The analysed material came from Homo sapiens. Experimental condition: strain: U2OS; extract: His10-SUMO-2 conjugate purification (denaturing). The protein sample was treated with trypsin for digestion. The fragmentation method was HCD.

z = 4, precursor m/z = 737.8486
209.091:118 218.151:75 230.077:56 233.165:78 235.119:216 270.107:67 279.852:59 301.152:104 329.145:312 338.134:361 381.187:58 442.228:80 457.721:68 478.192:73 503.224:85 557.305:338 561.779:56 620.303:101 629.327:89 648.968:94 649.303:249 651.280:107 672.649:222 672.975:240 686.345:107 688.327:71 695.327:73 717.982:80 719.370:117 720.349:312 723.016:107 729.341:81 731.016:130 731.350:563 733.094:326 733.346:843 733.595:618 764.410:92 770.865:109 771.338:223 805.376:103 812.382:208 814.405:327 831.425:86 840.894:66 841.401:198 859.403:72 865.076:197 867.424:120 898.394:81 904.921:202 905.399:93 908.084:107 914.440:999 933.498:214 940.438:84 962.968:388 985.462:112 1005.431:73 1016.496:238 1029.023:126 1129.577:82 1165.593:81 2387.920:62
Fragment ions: {"209.091": "b2-NH3", "235.119": "internal PH", "338.134": "b3-NH3", "457.721": "y8(2+)", "503.224": "b9-H2O(2+)", "557.305": "y5", "561.779": "y10(2+)", "686.345": "y6", "695.327": "b13-H2O(2+)", "720.349": "y20(3+)", "733.094": "precursor-H2O(4+)", "733.346": "precursor-NH3(4+)", "733.595": "precursor-NH3(4+)+i", "770.865": "y14(2+)", "771.338": "b7-H2O", "812.382": "y22(3+)", "841.401": "y23(3+)", "865.076": "y24(3+)", "904.921": "b17-NH3(2+)", "908.084": "y25(3+)", "914.440": "y8", "940.438": "y26(3+)", "962.968": "y18(2+)", "985.462": "y9", "1005.431": "b9-H2O"}
Top candidate: QPEASFEPHPSVTPTGYHAPMEPPTSR selected as M+1 [high]
PTMs: none
Formula: C130H191N35O42S
Explained intensity: 56%
Cleavages seen: 13 of 26
Order not fixed by the main ion series: F6-E7, P8-H9, P10-T13, P14-Y17, P20-M21, P23-R27